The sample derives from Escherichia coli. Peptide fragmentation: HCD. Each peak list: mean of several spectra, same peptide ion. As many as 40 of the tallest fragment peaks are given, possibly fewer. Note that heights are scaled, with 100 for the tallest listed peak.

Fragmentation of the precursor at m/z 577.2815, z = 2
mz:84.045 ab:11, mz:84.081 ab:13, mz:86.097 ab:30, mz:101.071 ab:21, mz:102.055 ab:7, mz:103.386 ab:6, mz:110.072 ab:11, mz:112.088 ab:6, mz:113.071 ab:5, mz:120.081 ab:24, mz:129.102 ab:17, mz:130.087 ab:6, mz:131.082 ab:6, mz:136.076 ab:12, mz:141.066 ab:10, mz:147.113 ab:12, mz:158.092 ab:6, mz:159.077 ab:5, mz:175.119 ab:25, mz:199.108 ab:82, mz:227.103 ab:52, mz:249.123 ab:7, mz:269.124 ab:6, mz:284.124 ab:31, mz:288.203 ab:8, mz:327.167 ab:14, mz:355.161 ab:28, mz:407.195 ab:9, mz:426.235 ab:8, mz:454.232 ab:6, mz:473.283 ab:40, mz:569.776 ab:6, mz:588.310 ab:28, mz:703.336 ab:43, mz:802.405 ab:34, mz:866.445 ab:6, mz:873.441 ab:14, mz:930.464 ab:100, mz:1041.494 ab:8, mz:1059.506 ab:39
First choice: GTQ[Deamidated]AQFIMEK
Match probability: 45%
Alternative assignments: GTQAQ[Deamidated]FIMEK (45%)
Localization is not certain.
Protein: Adenylate kinase (adk, P69441); Residues: 14-23; Protein's organism: Escherichia coli
Labelled peaks, taking the likeliest candidate: 84.045 -> immonium E-18; 84.081 -> immonium K-17; 86.097 -> immonium L/I; 101.071 -> immonium Q; 102.055 -> immonium E; 120.081 -> immonium F; 129.102 -> y1-18; 130.087 -> y1-17; 131.082 -> a2; 141.066 -> b2-18; 147.113 -> y1; 159.077 -> b2; 407.195 -> y3; 866.445 -> y7